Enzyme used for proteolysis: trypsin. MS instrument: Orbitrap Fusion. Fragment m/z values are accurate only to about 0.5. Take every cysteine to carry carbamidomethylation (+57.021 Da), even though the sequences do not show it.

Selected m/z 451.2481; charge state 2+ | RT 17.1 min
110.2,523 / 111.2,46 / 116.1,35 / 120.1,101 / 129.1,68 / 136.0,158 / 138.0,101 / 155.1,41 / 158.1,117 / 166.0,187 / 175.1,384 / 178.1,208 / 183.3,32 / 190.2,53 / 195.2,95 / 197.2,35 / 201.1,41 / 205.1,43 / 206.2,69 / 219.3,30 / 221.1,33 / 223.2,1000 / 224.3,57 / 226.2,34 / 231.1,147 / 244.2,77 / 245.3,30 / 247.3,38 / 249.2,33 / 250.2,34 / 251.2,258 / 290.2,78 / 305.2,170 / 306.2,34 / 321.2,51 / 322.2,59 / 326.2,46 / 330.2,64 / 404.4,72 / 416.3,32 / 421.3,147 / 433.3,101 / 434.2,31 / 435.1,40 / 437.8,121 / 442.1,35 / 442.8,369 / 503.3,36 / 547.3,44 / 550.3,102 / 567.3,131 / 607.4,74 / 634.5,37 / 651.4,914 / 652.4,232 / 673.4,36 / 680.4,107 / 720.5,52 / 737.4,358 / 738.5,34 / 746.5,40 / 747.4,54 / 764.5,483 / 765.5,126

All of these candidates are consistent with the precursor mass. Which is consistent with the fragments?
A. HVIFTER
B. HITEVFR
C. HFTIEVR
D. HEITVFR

B
Compare the matched b and y ions: 3 for A, 9 for B, 3 for C and 5 for D.

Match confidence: 99%
Assigned peaks: 175.1: y(1) +R | 322.2: y(2) +F | 421.3: y(3) +V | 550.3: y(4) +E | 651.4: y(5) +T | 326.2: y(5) 2+ | 764.5: y(6) +I | 251.2: b(2) +HI | 158.1: y(1)-NH3 | 305.2: y(2)-NH3 | 746.5: y(6)-H2O | 747.4: y(6)-NH3 | 223.2: a(2) | 120.1: imm(F) | 652.4: y(5) 13C | 765.5: y(6) 13C